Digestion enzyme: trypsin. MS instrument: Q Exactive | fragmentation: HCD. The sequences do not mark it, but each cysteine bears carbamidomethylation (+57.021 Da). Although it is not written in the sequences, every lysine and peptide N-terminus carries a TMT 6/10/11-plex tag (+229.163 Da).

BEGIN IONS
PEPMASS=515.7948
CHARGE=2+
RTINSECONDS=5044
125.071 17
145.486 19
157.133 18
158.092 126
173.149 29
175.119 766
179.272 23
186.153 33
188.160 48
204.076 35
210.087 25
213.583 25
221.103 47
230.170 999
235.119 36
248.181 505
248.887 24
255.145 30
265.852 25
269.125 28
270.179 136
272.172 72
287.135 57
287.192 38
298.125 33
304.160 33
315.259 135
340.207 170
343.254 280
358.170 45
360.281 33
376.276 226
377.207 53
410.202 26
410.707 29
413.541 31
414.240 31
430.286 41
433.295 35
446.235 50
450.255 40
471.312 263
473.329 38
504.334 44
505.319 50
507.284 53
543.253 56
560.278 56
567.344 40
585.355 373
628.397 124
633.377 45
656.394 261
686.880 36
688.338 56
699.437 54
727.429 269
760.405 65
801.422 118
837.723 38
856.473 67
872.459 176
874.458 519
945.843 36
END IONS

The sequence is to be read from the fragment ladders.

The neutral mass of the precursor (m/z 515.7948, 2+) is 1029.575 Da.

Reading from the C-terminal end, the y series starts at water plus a proton (19.018):
y1 175.119: +156.101 = R
y2 304.160: +129.041 = E
y4 446.235: +142.075 = a gap consistent with A + A
y5 560.278: +114.043 = N
y6 688.338: +128.060 = Q
Taking the last y ion from MH+ leaves 342.24 = L/I with the terminal +229.16

Reading the b ions from the N-terminus, with a proton (1.007) as the start:
b1 343.254: +342.247 = L/I with the terminal +229.16
b2 471.312: +128.058 = Q
b3 585.355: +114.043 = N
b4 656.394: +71.039 = A
b5 727.429: +71.035 = A
b6 856.473: +129.044 = E
Gap from the last b ion to MH+ - H2O: 156.10 = R

Sequence matched: LQNAAER (theoretical mass 1029.577 Da). The mass differences alone cannot distinguish L from I.

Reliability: very high
Interpreted peaks:
175.12 y1
304.16 y2
446.24 y4
560.28 y5
688.34 y6
343.25 b1
471.31 b2
585.36 b3
656.39 b4
727.43 b5
856.47 b6
158.09 y1-17
287.14 y2-17
358.17 y3-17
543.25 y5-17
567.34 b3-18
315.26 a1
628.40 a4
699.44 a5
507.28 parent-17^2+
230.17 whole tag